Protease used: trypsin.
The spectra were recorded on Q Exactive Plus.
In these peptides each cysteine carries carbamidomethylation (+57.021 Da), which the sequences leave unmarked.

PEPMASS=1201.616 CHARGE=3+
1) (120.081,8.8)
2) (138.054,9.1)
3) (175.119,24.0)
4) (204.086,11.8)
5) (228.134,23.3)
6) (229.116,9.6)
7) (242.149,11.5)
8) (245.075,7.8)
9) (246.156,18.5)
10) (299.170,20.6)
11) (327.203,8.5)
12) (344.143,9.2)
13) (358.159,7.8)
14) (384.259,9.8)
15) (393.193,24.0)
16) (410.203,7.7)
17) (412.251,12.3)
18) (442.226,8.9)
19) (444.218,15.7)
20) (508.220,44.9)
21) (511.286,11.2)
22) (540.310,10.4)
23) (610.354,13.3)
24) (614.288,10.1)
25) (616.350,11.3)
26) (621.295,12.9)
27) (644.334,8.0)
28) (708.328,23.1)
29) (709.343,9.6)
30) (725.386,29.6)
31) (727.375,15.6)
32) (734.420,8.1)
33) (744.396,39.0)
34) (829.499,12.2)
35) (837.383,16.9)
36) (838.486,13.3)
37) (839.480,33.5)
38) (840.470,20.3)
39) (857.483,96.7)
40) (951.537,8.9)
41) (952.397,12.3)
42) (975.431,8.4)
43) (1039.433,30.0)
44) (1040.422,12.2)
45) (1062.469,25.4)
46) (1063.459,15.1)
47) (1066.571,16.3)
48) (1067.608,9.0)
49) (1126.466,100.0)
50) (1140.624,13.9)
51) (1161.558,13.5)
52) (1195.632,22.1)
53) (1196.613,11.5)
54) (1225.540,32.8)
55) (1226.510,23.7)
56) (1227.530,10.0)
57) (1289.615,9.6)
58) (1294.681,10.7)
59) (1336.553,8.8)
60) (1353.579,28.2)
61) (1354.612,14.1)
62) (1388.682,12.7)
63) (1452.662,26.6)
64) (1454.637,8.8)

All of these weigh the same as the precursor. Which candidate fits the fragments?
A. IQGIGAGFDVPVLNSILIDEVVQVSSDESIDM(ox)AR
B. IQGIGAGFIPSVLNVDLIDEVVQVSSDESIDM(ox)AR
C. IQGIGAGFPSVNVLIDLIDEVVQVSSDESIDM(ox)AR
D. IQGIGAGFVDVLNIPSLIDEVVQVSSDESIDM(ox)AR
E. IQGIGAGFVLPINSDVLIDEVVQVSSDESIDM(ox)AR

Selected: B, IQGIGAGFIPSVLNVDLIDEVVQVSSDESIDM(ox)AR.

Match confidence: 0.99
Peak labels:
* 120.081 = immonium F
* 175.119 = y1
* 228.134 = internal LN
* 229.116 = internal DL
* 242.149 = b2
* 245.075 = internal DE
* 246.156 = y2
* 299.170 = b3
* 327.203 = internal VLN
* 344.143 = internal DEV
* 358.159 = internal IDE
* 384.259 = a4
* 393.193 = y3
* 412.251 = b4
* 442.226 = internal LNVD
* 444.218 = y4-64
* 508.220 = y4
* 511.286 = internal PSVLN
* 540.310 = b6
* 610.354 = internal PSVLNV
* 621.295 = y5
* 644.334 = y6-64
* 708.328 = y6
* 727.375 = b8-17
* 744.396 = b8
* 837.383 = y7
* 839.480 = b9-18
* 840.470 = b9-17
* 857.483 = b9
* 952.397 = y8
* 975.431 = y9-64
* 1039.433 = y9
* 1062.469 = y10-64
* 1126.466 = y10
* 1140.624 = b12
* 1195.632 = prec-18^3+
* 1225.540 = y11
* 1336.553 = y12-17
* 1353.579 = y12
* 1452.662 = y13